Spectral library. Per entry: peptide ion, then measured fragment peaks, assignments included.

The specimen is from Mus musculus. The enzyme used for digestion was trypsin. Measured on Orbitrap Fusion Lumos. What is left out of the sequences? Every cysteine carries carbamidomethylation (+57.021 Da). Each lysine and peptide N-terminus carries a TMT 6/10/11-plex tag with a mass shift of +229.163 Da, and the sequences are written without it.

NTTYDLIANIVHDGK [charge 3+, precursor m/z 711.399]
120.081:51|136.076:22 <Imm-Y>|175.119:9|188.160:10|217.082:8|217.134:68|227.067:9|230.171:100 <tag ion>|233.165:10|245.077:10
245.129:40|248.181:20|267.110:10|331.219:18|343.196:13 <y4^2+>|358.213:9|359.214:17|376.277:51 <y1>|401.708:9|433.298:43 <y2>
443.142:8|447.314:8|489.361:11|536.308:35|546.310:12 <b3>|548.326:26 <y3>|631.363:15|665.351:37|685.384:28 <y4>|707.849:19
719.452:11|730.432:15|802.410:19|824.401:66 <b5>|887.965:8|937.485:49 <b6>|988.508:19|990.011:17|1050.569:11 <b7>|1818.881:10
Posterior probability: 95%

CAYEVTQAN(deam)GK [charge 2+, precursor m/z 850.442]
173.150:6|175.119:9|176.160:7|186.153:5|188.160:10|230.171:95 <tag ion>|273.213:8|301.208:7|362.207:23 <a1>|376.277:15 <y1>
390.202:40 <b1>|430.251:5|433.244:13 <a2>|433.298:100 <y2>|461.239:32 <b2>|473.330:5|502.320:5|548.326:25 <y3>|596.308:15 <a3>|615.331:6
619.363:11 <y4>|624.303:26 <b3>|643.353:7|716.380:10|725.352:18 <a4>|747.421:5 <y5>|753.346:67 <b4>|824.421:5 <a5>|829.464:7|848.469:11 <y6>
852.414:23 <b5>|928.531:7|935.450:7 <b6-H2O>|953.462:10 <b6>|970.489:5|1063.513:4 <b7-H2O>|1081.520:8 <b7>|1152.559:5 <b8>|1267.586:6 <b9>|1541.808:5
Posterior probability: 99%

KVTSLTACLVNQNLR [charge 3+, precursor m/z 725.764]
133.043:16 <Imm-C(cam)>|158.093:8 <y1-NH3>|173.150:10|175.119:39 <y1>|230.171:100 <tag ion>|243.109:10 <int(NQ)>|246.128:12|248.181:70|280.221:23|294.219:17 <b1^2+>
329.755:22|343.753:17 <b2^2+>|376.277:19|380.279:14|394.277:26 <b3^2+>|423.795:21|437.793:42 <b4^2+>|448.235:11|473.329:16|480.338:29
494.335:22 <b5^2+>|522.845:9|530.861:13|535.854:20 <b6-H2O^2+>|544.859:38 <b6^2+>|571.372:9 <b7-H2O^2+>|580.377:22 <b7^2+>|587.430:11 <b1>|614.888:26|644.349:28 <y5>
646.396:24|660.393:27 <b8^2+>|743.418:26 <y6>|856.502:18 <y7>|874.578:8 <b4>|1010.077:20|1016.533:18 <y8>|1087.569:20 <y9>|1188.618:19 <y10>|1490.786:9
Posterior probability: 99%